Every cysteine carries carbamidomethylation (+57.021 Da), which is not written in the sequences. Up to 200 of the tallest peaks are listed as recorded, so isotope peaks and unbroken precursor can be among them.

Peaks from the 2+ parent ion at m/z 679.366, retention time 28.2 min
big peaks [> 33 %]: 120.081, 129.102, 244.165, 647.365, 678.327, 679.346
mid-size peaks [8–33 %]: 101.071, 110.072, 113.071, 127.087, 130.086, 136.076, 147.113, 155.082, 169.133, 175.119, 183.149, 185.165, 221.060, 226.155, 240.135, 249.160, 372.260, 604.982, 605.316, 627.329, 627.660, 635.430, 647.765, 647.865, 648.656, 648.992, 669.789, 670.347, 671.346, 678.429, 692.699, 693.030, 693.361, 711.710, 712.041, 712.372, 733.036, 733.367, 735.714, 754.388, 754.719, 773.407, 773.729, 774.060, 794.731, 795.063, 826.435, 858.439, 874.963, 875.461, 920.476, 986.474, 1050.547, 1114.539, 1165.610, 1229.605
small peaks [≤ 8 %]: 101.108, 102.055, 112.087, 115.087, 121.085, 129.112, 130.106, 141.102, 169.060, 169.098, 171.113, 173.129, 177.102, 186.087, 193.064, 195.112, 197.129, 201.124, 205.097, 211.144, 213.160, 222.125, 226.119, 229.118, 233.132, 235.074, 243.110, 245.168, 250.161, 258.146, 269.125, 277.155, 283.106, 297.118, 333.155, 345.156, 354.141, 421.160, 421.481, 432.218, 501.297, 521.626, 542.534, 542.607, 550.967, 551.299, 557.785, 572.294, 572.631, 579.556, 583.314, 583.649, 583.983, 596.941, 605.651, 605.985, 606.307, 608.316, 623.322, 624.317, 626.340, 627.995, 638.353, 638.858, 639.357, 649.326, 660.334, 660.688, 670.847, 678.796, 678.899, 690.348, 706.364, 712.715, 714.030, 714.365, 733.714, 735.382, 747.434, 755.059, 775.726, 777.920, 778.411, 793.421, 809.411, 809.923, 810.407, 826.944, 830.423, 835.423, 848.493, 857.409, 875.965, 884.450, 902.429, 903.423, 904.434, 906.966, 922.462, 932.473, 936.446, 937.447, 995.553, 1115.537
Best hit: KSM[Oxidation]FTFVEKPK
How sure: 99%
Other possibilities: none
Calculated mass: 1356.7112 Da
Matched intensity: 30%
Backbone bonds with an ion: 8 of 10
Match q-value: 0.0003
Annotated peaks: 101.108 (a1+), 102.055 (imm. E), 120.081 (imm. F), 121.085 (imm. F 13C), 129.102 (y1-H2O+), 130.086 (y1-NH3+), 130.106 (y1-H2O+ 13C), 147.113 (y1+), 226.155 (y2-H2O+), 244.165 (y2+), 245.168 (y2+ 13C), 345.156 (b3-H2O+), 372.260 (y3+), 501.297 (y4+), 557.785 (b9++), 606.307 (b10++), 647.365 (parent-CH4SO++), 647.865 (parent-CH4SO++ 13C), 670.347 (parent-H2O++), 670.847 (parent-H2O++ 13C), 747.434 (y6+), 793.421 (b7-CH4SO+), 848.493 (y7+), 857.409 (b7+), 922.462 (b8-CH4SO+), 986.474 (b8+), 995.553 (y8+), 1114.539 (b9+), 1115.537 (b9+ 13C), 1229.605 (y10+)

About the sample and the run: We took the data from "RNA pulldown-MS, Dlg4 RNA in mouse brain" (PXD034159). Organism of origin: Mus musculus. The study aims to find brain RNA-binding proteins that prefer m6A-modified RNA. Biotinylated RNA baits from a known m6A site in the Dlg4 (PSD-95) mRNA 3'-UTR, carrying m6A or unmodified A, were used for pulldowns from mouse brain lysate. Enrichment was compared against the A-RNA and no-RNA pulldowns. Sample details: material: brain lysate; extract: RNA pulldown eluate (biotin elution). Digestion was done with trypsin. Measurements were performed with Q Exactive HF as the instrument.